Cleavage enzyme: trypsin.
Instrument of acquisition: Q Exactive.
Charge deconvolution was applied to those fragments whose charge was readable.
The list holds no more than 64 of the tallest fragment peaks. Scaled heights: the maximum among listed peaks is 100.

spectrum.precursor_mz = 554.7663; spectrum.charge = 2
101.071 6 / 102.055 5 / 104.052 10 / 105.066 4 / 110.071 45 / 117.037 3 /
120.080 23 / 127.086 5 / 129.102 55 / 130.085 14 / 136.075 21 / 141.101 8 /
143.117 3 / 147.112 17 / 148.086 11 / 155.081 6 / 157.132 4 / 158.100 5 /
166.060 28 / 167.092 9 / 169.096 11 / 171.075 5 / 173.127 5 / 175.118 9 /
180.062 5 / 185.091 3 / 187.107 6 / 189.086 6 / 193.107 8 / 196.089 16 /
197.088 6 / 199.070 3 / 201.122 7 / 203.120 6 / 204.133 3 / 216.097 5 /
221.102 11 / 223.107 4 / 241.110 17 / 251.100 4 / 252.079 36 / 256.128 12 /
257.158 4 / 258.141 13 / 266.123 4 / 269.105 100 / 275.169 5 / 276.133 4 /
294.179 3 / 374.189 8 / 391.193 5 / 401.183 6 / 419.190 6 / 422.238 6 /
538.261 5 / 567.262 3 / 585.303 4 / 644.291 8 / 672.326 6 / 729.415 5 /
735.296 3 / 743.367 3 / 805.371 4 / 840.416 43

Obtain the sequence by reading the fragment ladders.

The precursor, m/z 554.7663 with charge state 2+, has neutral mass 1107.518 Da.

y ladder (C-terminus first), start = water + proton (19.018):
y1 147.112: +128.094 = K
y2 275.169: +128.057 = Q
y3 422.238: +147.069 = F
y4 585.303: +163.065 = Y
y5 672.326: +87.023 = S
y6 743.367: +71.041 = A
y7 840.416: +97.049 = P
Final y -> MH+: 268.11 = a gap that could be H + M

The steps fix <268.11>PASYFQK, where a mass stands for residues that they leave open.

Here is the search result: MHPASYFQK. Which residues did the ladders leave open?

268.11 Da is MH, whose residues add up to 268.099.
Calculated mass 1107.517 Da; observed 1107.518 Da.

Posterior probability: 99%
Labelled peaks: 101.071 immonium Q | 104.052 immonium M | 110.071 immonium H | 120.080 immonium F | 129.102 y1-H2O+ | 130.085 y1-NH3+ | 136.075 immonium Y | 141.101 internal PA-CO | 147.112 y1+ | 169.096 internal PA | 223.107 internal SY-CO | 241.110 a2+ | 251.100 internal SY | 256.128 internal PAS | 257.158 y2-H2O+ | 258.141 y2-NH3+ | 269.105 b2+ | 275.169 y2+ | 276.133 internal FQ | 419.190 internal PASY | 422.238 y3+ | 585.303 y4+ | 672.326 y5+ | 743.367 y6+ | 840.416 y7+